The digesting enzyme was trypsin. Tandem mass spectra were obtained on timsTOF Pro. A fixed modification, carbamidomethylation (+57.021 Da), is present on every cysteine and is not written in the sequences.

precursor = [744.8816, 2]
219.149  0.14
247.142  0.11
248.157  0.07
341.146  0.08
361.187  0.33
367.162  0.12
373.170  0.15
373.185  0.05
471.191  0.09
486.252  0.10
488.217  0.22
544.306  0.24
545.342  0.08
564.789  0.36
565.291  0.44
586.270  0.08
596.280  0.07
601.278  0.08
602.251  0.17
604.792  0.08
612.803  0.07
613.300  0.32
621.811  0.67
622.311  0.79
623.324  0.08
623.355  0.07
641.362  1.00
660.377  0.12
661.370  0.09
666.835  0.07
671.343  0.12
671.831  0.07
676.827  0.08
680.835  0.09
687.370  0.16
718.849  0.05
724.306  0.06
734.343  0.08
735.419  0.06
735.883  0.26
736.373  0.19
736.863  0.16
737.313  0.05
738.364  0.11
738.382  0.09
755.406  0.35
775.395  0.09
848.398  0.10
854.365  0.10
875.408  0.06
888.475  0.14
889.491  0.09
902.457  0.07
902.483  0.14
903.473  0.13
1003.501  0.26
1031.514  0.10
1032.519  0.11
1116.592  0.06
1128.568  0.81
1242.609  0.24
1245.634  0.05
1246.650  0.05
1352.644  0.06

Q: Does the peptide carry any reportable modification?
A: Nope.

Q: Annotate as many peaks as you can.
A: 545.342 = y4+, 660.377 = y5+ +D, 775.395 = y6+ +D, 888.475 = y7+ +L, 1003.501 = y8+ +D, 1116.592 = y9+ +I, 1245.634 = y10+ +E, 623.324 = y10++, 687.370 = y11++ +K, 373.170 = b3+ +DKE, 486.252 = b4+ +I, 601.278 = b5+ +D, 671.831 = b11++, 735.883 = prec-H2O++, 736.373 = prec-NH3++

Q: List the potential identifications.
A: DKEIDLDDELRK, probability 99%

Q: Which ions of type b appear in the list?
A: b3, b4, b5 and b11.

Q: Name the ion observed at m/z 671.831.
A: Peak at m/z 671.831, assigned b11++: the first 11 residues (DKEIDLDDELR), charge 2+.